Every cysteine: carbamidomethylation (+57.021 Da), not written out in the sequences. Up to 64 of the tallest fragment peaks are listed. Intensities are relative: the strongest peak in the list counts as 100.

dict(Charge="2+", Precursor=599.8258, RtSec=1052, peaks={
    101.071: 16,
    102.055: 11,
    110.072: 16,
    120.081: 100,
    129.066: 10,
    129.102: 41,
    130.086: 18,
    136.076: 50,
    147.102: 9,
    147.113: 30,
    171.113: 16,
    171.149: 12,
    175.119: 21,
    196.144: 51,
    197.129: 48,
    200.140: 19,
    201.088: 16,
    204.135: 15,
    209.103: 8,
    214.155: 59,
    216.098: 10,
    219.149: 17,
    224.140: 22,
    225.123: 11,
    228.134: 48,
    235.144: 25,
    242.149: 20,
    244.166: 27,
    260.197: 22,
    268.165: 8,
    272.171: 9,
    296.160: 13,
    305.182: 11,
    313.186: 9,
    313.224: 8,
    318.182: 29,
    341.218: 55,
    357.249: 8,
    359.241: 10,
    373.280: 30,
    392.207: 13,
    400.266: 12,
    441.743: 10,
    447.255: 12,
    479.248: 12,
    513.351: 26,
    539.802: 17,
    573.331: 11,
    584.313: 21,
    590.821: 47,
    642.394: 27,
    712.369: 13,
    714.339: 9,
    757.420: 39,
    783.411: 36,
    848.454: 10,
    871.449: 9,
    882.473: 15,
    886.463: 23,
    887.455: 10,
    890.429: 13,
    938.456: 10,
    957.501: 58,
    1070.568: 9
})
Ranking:
  QLAEDELRPK, 0.99
Modifications: none | Error: +1.4 ppm | Intensity explained: 37% | Bonds covered: 8 of 9 | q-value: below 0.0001 | Source protein: Dynein regulatory complex subunit 7 (CHLRE_14g612700v5, A0A2K3CXC4) | Taxon: Chlamydomonas reinhardtii
Identified fragments:
101.071	a1
102.055	E immonium
129.102	y1-18
130.086	y1-17
147.113	y1
214.155	a2
224.140	b2-18
225.123	b2-17
242.149	b2
244.166	y2
296.160	b3-17
313.186	b3
400.266	y3
513.351	y4
590.821	parent-18^2
642.394	y5
757.420	y6
886.463	y7
938.456	b8-17
957.501	y8

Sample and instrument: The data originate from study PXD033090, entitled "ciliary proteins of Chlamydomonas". Species of origin: Chlamydomonas reinhardtii. Recorded for this sample: strain: 21gr (CC-1690, mt+); genotype: wild type; material: cilia. The sample was digested using trypsin. Instrument = Q Exactive HF; fragmentation = HCD.